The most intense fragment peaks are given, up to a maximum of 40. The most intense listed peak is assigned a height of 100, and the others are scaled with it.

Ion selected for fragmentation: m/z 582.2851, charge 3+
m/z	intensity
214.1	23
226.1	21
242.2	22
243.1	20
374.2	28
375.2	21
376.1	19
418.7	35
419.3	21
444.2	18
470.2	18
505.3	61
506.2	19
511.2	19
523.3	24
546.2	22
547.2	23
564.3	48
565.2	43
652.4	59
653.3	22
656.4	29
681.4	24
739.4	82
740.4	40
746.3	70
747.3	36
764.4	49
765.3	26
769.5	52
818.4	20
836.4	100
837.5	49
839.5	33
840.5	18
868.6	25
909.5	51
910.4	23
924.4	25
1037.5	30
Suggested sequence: KLEMEDYPSFMAKR
Probability correct: 99%
Other contenders: none found
Mods: none; Source protein: Protein AATF (AATF, Q9NY61); Precursor neutral mass: 1743.833 Da; Residues the ladder does not order: K1-L2, E3-D6, A12-R14
Assignments: {"a2": 214.1, "b2": 242.2, "y3": 374.2, "y7²⁺": 418.7, "y4": 505.3, "y4+i": 506.2, "b9²⁺": 547.2, "y5": 652.4, "y5+i": 653.3, "y6": 739.4, "y6+i": 740.4, "b6": 746.3, "b6+i": 747.3, "y7-H2O": 818.4, "y7": 836.4, "y7+i": 837.5, "b7": 909.5, "b7+i": 910.4}

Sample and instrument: The sample originates from Homo sapiens. Conditions of this sample: strain: HEK293A; material: cells; genotype: co-transfected NTD-RRP1B and CTD-PP1g split TurboID; treatment: biotin labeling; time: 4 h biotin labeling; extract: streptavidin affinity purification, on-bead digestion. enzyme=trypsin. Fragmentation was carried out by HCD, with LTQ Orbitrap as the instrument. The fragment scans are low resolution (about ±0.5 m/z).